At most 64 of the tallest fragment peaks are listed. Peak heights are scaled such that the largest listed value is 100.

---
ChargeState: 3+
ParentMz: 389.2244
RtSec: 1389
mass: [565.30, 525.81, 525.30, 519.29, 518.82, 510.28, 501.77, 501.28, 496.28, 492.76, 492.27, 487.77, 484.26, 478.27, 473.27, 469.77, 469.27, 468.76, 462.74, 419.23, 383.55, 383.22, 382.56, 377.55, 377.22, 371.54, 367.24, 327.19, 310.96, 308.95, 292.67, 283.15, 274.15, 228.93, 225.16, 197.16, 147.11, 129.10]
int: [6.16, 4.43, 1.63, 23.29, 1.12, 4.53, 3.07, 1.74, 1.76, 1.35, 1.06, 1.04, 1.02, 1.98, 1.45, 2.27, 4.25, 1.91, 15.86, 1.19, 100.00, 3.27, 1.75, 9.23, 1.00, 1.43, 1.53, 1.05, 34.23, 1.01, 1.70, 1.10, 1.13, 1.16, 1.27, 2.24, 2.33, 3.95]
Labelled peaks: y1 (147.11) | y4 (478.27) | y5 (565.30) | y5 2+ (283.15) | y8 2+ (419.23) | y9 2+ (462.74) | y10 2+ (519.29) | b5 (473.27) | b10 2+ (510.28) | y1-H2O (129.10) | y5-H2O 2+ (274.15) | b2-NH3 (225.16) | b6-NH3 2+ (292.67) | b10-H2O 2+ (501.28) | b10-NH3 2+ (501.77) | parent-H2O 3+ (383.22) | parent-NH3 3+ (383.55)
Proposed sequence: KISSGKSSPFK (0.99)
Modified residues: none; Monoisotopic mass: 1164.6503 Da; Share of listed intensity explained: 69%; From protein: Caveolae-associated protein 2 (CAVIN2, O95810); Protein positions: 281-291; Neutral mass: 1164.651 Da; Residues the ladder does not order: S4-G5, S8-F10

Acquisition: The origin of the sample is Homo sapiens. Cell lysis, HLA class I capture with W6/32 or HLA-DR capture with L243 on Protein A Sepharose, acetic acid elution, MWCO filtration, C18 StageTip desalting; nanoLC-MS/MS on in-house C18 columns, Orbitrap Elite (patients) or Fusion Lumos (cell lines). Sample conditions: material: peripheral blood mononuclear cells; clinical group: acute myeloid leukemia; extract: HLA-bound peptides (immunoprecipitation). A protease was not used on the sample before the peptides were measured. MS/MS fragmentation: CID.